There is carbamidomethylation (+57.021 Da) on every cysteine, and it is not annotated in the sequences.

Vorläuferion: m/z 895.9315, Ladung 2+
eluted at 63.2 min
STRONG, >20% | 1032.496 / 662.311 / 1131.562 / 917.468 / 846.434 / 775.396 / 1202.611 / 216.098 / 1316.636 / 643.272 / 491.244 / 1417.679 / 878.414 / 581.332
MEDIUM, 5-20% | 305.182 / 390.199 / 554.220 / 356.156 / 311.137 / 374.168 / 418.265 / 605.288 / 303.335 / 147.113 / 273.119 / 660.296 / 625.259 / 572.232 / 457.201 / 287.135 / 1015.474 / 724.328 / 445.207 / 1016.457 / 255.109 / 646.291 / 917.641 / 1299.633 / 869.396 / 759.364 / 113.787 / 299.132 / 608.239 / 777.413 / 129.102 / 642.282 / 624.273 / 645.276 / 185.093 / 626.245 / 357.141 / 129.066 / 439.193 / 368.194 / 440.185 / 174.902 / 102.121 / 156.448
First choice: TNGTTNAVDAALGNTNEK, firm, 99%
Modified residues: none
Formula: C71H119N23O31
Error: +2.4 ppm
Intensity explained: 72%
Precursor neutral mass: 1789.848 Da
Order not shown by the fragments: T1-N2, N16-E17
Ion assignments: y1+ (147.113), y3+ (390.199), y4+ (491.244), y5+ (605.288), y6+ (662.311), y7+ (775.396), y8+ (846.434), y9+ (917.468), y10+ (1032.496), y11+ (1131.562), y12+ (1202.611), y13+ (1316.636), y14+ (1417.679), b2+ (216.098), b3+ (273.119), b4+ (374.168), b7+ (660.296), b8+ (759.364), b11+ (1016.457), y1-H2O+ (129.102), y6-NH3+ (645.276), y10-NH3+ (1015.474), b3-H2O+ (255.109), b4-H2O+ (356.156), b4-NH3+ (357.141), b5-H2O+ (457.201), b6-NH3+ (572.232), b7-H2O+ (642.282), b7-NH3+ (643.272), internal TNA (287.135)

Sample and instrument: The protein sample was treated with trypsin for digestion. MS/MS fragmentation: HCD.